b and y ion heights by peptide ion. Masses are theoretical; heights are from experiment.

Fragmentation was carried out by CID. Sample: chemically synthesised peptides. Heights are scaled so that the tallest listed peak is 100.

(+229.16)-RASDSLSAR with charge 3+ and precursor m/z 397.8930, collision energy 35
175.119	10	y1
193.639	4	b1(2+)
229.158	2	b2(2+)
246.156	4	y2
272.674	4	b3(2+)
324.669	2	y6(2+)
330.187	100	b4(2+)
333.188	19	y3
368.185	3	y7(2+)
373.703	9	b5(2+)
386.271	12	b1
403.704	1	y8(2+)
430.245	7	b6(2+)
446.272	10	y4
457.308	3	b2
473.761	19	b7(2+)
509.280	16	b8(2+)
533.304	44	y5
544.340	1	b3
648.331	2	y6

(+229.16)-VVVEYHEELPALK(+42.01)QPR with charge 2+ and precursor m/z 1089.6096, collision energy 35
329.239	14	b1
400.230	4	y3
428.307	32	b2
527.375	28	b3
570.336	8	y4
607.816	2	b8(2+)
656.418	67	b4
664.358	6	b9(2+)
680.373	1	y11(2+)
683.420	6	y5
712.885	1	b10(2+)
748.403	3	b11(2+)
754.457	5	y6
761.904	1	y12(2+)
819.481	46	b5
826.426	1	y13(2+)
851.510	100	y7
875.960	2	y14(2+)
889.998	1	b13(2+)
925.494	3	y15(2+)
956.540	27	b6
964.594	44	y8
1002.554	2	b15(2+)
1093.636	28	y9
1214.625	45	b8
1222.679	41	y10
1327.710	46	b9
1359.738	53	y11
1424.762	2	b10
1495.799	4	b11
1522.801	32	y12
1608.883	4	b12
1651.844	18	y13
1750.912	13	y14
1778.989	3	b13
1849.981	9	y15
1907.048	3	b14

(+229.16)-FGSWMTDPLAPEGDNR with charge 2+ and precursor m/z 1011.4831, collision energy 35
289.162	3	y2
377.239	2	b1
434.260	2	b2
461.210	4	y4
521.292	3	b3
687.306	11	y6
707.371	3	b4
758.343	4	y7
838.412	6	b5
939.460	4	b6
968.480	100	y9
1054.487	95	b7
1083.506	2	y10
1184.554	2	y11
1264.623	5	b9
1315.595	2	y12
1335.661	11	b10
1501.674	1	y13
1561.756	2	b12
1645.728	1	y15
1733.804	6	b14

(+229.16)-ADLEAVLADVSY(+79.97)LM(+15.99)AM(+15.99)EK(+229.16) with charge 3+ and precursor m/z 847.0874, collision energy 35
301.207	3	b1
362.199	1	y4(2+)
376.276	58	y1
416.234	4	b2
435.717	8	y5(2+)
492.259	17	y6(2+)
505.318	68	y2
529.318	4	b3
613.774	6	y7(2+)
652.354	50	y3
658.361	36	b4
706.824	17	y9(2+)
723.391	81	y4
729.398	30	b5
764.337	17	y10(2+)
799.856	16	y11(2+)
828.466	100	b6
856.398	8	y12(2+)
870.426	67	y5
905.932	3	y13(2+)
941.551	42	b7
983.510	72	y6
1005.972	3	y15(2+)
1012.588	54	b8
1062.514	2	y16(2+)
1120.027	2	y17(2+)
1127.615	45	b9
1226.683	88	b10
1313.715	51	b11
1412.640	3	y9
1527.667	4	y10
1556.745	17	b12
1598.704	1	y11
1669.829	10	b13
1816.864	4	b14
1887.901	1	b15

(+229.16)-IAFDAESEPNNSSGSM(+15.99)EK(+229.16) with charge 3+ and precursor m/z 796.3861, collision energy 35
326.681	4	y3(2+)
343.254	2	b1
376.276	24	y1
414.291	1	b2
442.223	4	y6(2+)
485.739	5	y7(2+)
505.318	10	y2
542.761	4	y8(2+)
561.360	5	b3
648.309	100	y10(2+)
652.354	8	y3
676.387	7	b4
712.830	10	y11(2+)
739.386	9	y4
747.424	45	b5
756.346	16	y12(2+)
820.867	3	y13(2+)
856.386	2	y14(2+)
876.466	14	b6
883.439	17	y6
913.899	2	y15(2+)
963.498	6	b7
970.471	7	y7
987.433	2	y16(2+)
1022.952	2	y17(2+)
1084.514	4	y8
1092.541	64	b8
1189.594	1	b9
1295.610	6	y10
1303.637	3	b10
1417.680	5	b11

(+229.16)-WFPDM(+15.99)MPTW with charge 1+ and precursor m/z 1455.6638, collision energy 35
416.250	5	b1
563.318	34	b2
660.371	2	b3
775.398	100	b4
796.300	1	y6
893.353	31	y7
922.433	13	b5
1040.422	33	y8
1053.474	73	b6
1150.526	4	b7
1251.574	23	b8

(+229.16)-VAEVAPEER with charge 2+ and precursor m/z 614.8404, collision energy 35
175.119	6	y1
301.151	15	y5(2+)
304.162	83	y2
329.239	25	b1
400.276	13	b2
529.318	47	b3
530.257	22	y4
628.387	32	b4
699.424	77	b5
700.362	53	y6
796.477	3	b6
829.405	15	y7
900.442	56	y8
925.519	100	b7
1054.562	26	b8

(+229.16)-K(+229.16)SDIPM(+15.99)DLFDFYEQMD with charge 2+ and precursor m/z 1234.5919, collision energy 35
587.428	8	b1
674.460	4	b2
687.889	4	b8(2+)
761.423	8	b9(2+)
789.487	100	b3
818.936	38	b10(2+)
832.318	6	y6
892.471	15	b11(2+)
902.571	54	b4
947.345	2	y7
974.002	21	b12(2+)
1038.524	37	b13(2+)
1094.414	8	y8
1102.553	56	b14(2+)
1146.659	8	b6
1168.073	31	b15(2+)
1207.498	10	y9
1261.686	27	b7
1374.770	4	b8
1521.839	10	b9
1566.613	19	y12
1636.866	15	b10
1679.697	12	y13
1783.934	4	b11
1946.997	2	b12

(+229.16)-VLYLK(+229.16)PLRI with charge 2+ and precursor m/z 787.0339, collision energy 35
288.203	2	y2
329.239	35	b1
401.287	1	y3
428.303	2	y5(2+)
442.323	31	b2
484.845	19	y6(2+)
498.340	29	y4
538.368	16	b5(2+)
566.376	8	y7(2+)
586.894	2	b6(2+)
605.386	31	b3
622.918	14	y8(2+)
643.436	10	b7(2+)
718.470	21	b4
721.487	100	b8(2+)
855.598	30	y5
968.682	29	y6
1075.728	33	b5
1131.745	54	y7
1244.829	65	y8
1285.865	5	b7

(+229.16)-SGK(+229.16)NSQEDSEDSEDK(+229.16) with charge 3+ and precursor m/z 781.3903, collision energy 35
354.192	1	y4(2+)
376.276	17	y1
411.706	2	y5(2+)
423.266	6	b4(2+)
476.227	2	y6(2+)
491.303	13	y2
519.743	3	y7(2+)
530.811	8	b6(2+)
577.257	7	y8(2+)
595.333	14	b7(2+)
620.345	7	y3
641.778	3	y9(2+)
652.846	98	b8(2+)
696.362	11	b9(2+)
705.807	6	y10(2+)
707.377	31	y4
731.482	9	b3
749.323	100	y11(2+)
760.883	37	b10(2+)
818.397	52	b11(2+)
822.404	9	y5
845.525	3	b4
861.913	6	b12(2+)
926.434	7	b13(2+)
932.557	1	b5
951.447	5	y6
983.948	34	b14(2+)
984.974	8	y13(2+)
1013.484	3	y14(2+)
1038.479	26	y7
1153.506	2	y8
1282.548	1	y9
1304.685	5	b8

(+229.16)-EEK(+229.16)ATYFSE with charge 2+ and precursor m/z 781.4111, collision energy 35
235.092	2	y2
359.213	11	b1
382.161	2	y3
458.779	16	b4(2+)
488.255	17	b2
509.303	53	b5(2+)
545.224	3	y4
590.834	91	b6(2+)
602.308	1	y8(2+)
646.272	1	y5
664.369	100	b7(2+)
707.885	100	b8(2+)
717.309	40	y6
845.513	7	b3
916.550	9	b4
1017.598	8	b5
1074.567	16	y7
1180.661	8	b6
1203.609	11	y8
1327.730	3	b7

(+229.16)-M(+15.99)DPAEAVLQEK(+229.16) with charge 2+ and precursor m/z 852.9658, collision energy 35
376.276	10	y1
377.206	4	b1
492.233	39	b2
505.318	8	y2
607.353	1	y9(2+)
633.377	10	y3
660.322	2	b4
746.461	13	y4
789.365	11	b5
845.529	5	y5
860.402	2	b6
916.567	14	y6
959.471	6	b7
1045.609	4	y7
1072.555	4	b8
1200.613	3	b9
1213.699	100	y9
1328.726	8	y10
1329.656	9	b10